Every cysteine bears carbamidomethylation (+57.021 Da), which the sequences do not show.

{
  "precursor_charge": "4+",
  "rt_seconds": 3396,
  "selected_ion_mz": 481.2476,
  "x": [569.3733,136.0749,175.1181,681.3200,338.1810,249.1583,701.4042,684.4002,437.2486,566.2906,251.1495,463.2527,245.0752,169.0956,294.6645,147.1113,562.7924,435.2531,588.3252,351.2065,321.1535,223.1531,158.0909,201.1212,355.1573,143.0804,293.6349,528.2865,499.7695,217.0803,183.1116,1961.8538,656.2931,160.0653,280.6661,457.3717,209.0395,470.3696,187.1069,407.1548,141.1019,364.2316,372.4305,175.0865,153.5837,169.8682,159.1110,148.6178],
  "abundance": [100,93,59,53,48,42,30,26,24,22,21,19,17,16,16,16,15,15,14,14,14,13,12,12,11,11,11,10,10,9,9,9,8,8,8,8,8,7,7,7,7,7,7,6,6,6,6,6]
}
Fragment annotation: y1 175.1181 | y2 338.1810 | y3 437.2486 | y4 566.2906 | y5 681.3200 | b2 251.1495 | b3 364.2316 | b5 588.3252 | b5^2 294.6645 | b6 701.4042 | b6^2 351.2065 | b8^2 435.2531 | b9^2 499.7695 | b10^2 528.2865 | y1-NH3 158.0909 | y2-NH3 321.1535 | b11-H2O^2 562.7924 | a2 223.1531 | int(PA-CO) 141.1019 | int(SV-CO) 159.1110 | int(PA) 169.0956 | int(LS-H2O) 183.1116 | int(SV) 187.1069 | int(LS) 201.1212 | int(DE-CO) 217.0803 | int(DE) 245.0752 | int(PAEG) 355.1573 | immonium Y 136.0749
Candidate peptides:
#1 HLLSHLPAEGSVDEVYR (99%)
Mods: none; Precursor neutral mass: 1920.961 Da

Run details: Sample origin: Nitrospira moscoviensis. Proteins were cut into peptides with trypsin. MS instrument: Q Exactive.